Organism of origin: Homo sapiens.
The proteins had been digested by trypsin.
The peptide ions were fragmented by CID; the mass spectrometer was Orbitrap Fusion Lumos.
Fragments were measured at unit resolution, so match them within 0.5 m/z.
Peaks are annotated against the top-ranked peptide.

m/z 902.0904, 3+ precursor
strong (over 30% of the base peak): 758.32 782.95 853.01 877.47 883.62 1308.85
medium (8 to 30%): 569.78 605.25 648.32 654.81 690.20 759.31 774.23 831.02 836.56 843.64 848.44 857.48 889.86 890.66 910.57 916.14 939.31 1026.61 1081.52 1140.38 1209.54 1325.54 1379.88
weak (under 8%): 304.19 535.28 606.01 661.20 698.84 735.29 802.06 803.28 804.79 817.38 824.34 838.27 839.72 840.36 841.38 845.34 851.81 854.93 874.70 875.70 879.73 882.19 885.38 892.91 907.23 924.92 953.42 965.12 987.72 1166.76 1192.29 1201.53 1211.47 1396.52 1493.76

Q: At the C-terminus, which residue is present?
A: It is arginine (R).

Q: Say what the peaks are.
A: 304.19: y2, 661.20: y5, 758.32: y6, 939.31: y7, 1140.38: y9, 1211.47: y10, 1325.54: y11, 1396.52: y12, 698.84: y12++, 535.28: b3, 648.32: b4, 953.42: b7, 1081.52: b8, 569.78: b9++, 1209.54: b10, 605.25: b10++, 654.81: b11++, 1493.76: b13, 782.95: b14++, 883.62: b16++, 841.38: y7-H3PO4, 803.28: y15-H2O++, 848.44: b6-H2O, 831.02: b15-H2O++, 924.92: b17-H3PO4++, 759.31: y6 13C

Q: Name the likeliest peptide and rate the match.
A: [+229.1629]-AAYLSMSQGAVANANST[+79.9663]PPPYER, probability 95%

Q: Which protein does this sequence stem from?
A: RNA-binding protein 14 (RBM14, Q96PK6), residues 556 to 578.